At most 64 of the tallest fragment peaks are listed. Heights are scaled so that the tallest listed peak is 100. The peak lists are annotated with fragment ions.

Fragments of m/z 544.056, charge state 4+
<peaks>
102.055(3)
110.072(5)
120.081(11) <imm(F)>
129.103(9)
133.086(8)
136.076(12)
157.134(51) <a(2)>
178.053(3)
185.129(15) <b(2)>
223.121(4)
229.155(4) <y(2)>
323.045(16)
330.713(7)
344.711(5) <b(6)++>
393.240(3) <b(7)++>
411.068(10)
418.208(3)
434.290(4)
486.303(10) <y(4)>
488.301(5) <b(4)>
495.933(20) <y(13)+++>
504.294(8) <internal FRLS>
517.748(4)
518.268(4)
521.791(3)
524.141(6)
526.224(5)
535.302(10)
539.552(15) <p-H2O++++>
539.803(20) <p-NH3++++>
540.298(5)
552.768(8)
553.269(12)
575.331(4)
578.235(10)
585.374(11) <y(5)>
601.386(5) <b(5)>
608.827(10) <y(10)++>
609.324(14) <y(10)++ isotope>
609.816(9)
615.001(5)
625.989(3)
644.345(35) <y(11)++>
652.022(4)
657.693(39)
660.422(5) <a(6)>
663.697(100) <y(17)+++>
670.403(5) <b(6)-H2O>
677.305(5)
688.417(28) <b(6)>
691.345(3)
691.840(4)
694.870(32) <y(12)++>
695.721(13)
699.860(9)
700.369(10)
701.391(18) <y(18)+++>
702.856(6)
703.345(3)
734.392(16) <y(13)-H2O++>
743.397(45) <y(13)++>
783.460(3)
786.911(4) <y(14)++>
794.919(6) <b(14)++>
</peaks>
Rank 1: ALFRLSPTASRSWDVTRPL
Assignment confidence: confident
Modifications: none
Theoretical neutral mass: 2172.1804 Da
Protein match: Growth/differentiation factor 15 (GDF15, Q99988)
Location: 123-141
Protein's organism: Homo sapiens
Measured neutral mass: 2172.195 Da
Residues the ladder does not order: F3-R4, S10-D14, T16-R17, P18-L19

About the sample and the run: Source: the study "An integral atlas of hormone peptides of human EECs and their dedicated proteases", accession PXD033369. The sample material stems from Homo sapiens. Which protease was used? None; the peptides were measured undigested. MS instrument: Orbitrap Exploris 480.